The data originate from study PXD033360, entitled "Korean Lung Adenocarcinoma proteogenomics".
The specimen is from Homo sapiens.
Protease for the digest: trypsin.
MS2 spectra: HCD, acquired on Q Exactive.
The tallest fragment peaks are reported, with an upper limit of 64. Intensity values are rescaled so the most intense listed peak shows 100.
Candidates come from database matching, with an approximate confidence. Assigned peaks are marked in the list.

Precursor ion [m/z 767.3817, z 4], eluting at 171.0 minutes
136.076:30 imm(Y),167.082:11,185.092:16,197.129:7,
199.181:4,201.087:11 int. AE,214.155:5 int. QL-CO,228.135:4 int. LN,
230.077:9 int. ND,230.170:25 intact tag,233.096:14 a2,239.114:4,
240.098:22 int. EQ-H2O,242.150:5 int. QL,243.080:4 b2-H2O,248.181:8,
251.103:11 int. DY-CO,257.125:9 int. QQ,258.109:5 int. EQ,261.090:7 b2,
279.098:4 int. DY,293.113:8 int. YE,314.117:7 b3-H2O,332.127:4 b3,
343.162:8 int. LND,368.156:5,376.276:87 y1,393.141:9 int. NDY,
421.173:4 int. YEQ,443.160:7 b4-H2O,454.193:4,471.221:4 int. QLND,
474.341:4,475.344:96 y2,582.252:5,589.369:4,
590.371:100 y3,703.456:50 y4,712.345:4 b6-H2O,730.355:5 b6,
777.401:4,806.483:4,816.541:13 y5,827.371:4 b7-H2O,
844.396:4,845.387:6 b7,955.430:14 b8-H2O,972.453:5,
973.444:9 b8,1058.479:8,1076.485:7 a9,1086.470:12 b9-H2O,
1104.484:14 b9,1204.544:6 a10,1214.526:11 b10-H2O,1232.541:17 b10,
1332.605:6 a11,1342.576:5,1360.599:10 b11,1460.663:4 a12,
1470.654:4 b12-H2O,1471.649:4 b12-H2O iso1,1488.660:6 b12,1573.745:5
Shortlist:
  EMAEIRDQMQQQLNDYEQLLDVK[TMT6plex] - 99%
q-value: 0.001 | Organism: Homo sapiens